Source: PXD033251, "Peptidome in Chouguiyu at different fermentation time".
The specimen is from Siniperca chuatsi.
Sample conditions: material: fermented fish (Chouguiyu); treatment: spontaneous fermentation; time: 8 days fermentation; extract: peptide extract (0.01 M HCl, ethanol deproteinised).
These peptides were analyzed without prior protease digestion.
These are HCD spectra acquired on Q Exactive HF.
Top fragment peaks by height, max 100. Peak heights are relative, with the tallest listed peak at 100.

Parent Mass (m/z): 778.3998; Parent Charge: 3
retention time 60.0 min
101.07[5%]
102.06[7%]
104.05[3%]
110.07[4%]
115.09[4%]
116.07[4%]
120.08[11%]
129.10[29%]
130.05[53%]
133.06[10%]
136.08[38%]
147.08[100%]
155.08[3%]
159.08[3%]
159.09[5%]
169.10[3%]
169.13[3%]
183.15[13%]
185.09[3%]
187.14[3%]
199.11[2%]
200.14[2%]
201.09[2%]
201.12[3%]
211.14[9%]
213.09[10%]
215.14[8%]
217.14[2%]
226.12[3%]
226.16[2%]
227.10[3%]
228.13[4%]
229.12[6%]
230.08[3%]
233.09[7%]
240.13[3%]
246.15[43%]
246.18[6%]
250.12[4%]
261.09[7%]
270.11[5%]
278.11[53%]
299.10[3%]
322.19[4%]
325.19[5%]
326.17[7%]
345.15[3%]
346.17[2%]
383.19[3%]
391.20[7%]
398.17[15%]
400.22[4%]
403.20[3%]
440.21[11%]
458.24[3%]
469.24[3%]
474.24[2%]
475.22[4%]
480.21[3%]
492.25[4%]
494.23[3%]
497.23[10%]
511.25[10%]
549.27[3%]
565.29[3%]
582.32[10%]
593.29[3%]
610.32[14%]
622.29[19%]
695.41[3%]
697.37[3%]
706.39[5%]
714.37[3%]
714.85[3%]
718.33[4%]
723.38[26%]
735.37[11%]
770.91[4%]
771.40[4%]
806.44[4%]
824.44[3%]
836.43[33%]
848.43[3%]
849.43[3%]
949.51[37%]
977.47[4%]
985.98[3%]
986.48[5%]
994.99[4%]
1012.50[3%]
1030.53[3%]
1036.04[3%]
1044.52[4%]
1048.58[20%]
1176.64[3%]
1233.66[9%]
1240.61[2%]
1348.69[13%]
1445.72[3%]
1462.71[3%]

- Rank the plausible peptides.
  YNITGWLEKNKDPLNDSVVQ
Confidence: 99%

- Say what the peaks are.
  101.07 -> imm(Q), 102.06 -> imm(E), 130.05 -> y1-NH3, 136.08 -> imm(Y), 147.08 -> y1, 159.08 -> int(TG), 159.09 -> imm(W), 183.15 -> int(PL-CO), 185.09 -> int(DP-CO), 187.14 -> int(IT-CO), 211.14 -> int(PL), 213.09 -> int(DP), 215.14 -> int(IT), 228.13 -> y2-H2O, 229.12 -> y2-NH3, 230.08 -> int(ND), 246.15 -> y2, 250.12 -> a2, 261.09 -> b2-NH3, 278.11 -> b2, 325.19 -> int(PLN), 326.17 -> int(DPL), 345.15 -> int(TGW), 391.20 -> b3, 440.21 -> int(DPLN), 458.24 -> int(ITGW), 474.24 -> b4-H2O, 475.22 -> b4-NH3, 492.25 -> b4, 549.27 -> b5, 848.43 -> b7, 849.43 -> b7 isotope, 977.47 -> b8, 985.98 -> b17-H2O(2+), 986.48 -> y9, 994.99 -> b17(2+), 1044.52 -> b18(2+)

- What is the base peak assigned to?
  m/z 147.08 is due to y1, that is, the last residue (Q), charge 1+.